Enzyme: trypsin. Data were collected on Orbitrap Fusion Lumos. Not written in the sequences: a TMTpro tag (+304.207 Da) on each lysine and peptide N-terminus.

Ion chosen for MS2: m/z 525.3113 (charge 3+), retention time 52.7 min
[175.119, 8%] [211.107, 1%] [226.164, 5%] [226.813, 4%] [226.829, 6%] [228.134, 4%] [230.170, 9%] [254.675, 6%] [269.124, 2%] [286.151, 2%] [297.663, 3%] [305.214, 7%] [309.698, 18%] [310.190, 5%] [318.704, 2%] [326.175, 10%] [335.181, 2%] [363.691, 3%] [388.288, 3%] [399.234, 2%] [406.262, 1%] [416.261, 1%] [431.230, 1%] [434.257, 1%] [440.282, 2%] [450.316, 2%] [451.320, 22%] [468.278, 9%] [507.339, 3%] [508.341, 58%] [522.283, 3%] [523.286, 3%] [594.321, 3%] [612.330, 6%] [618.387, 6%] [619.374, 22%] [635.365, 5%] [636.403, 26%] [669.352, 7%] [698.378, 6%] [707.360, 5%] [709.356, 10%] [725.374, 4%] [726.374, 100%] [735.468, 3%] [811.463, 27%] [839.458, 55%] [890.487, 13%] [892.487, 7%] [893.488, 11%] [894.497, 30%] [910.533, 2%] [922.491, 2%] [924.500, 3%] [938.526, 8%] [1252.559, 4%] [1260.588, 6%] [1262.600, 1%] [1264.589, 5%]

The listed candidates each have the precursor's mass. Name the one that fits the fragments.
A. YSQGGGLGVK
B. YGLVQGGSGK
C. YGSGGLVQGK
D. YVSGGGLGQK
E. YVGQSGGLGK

C, that is, YGSGGLVQGK.

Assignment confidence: confident, 99%
Peak identities:
| m/z | ion |
|---|---|
| 226.164 | y(1)(2+) |
| 228.134 | VQ internal |
| 254.675 | y(2)(2+) |
| 305.214 | intact tag |
| 310.190 | y(3)-17(2+) |
| 318.704 | y(3)(2+) |
| 440.282 | a(1) |
| 451.320 | y(1) |
| 468.278 | b(1) |
| 508.341 | y(2) |
| 594.321 | b(3)-18 |
| 612.330 | b(3) |
| 618.387 | y(3)-18 |
| 619.374 | y(3)-17 |
| 636.403 | y(3) |
| 669.352 | b(4) |
| 698.378 | a(5) |
| 726.374 | b(5) |
| 735.468 | y(4) |
| 811.463 | a(6) |
| 839.458 | b(6) |
| 910.533 | a(7) |
| 938.526 | b(7) |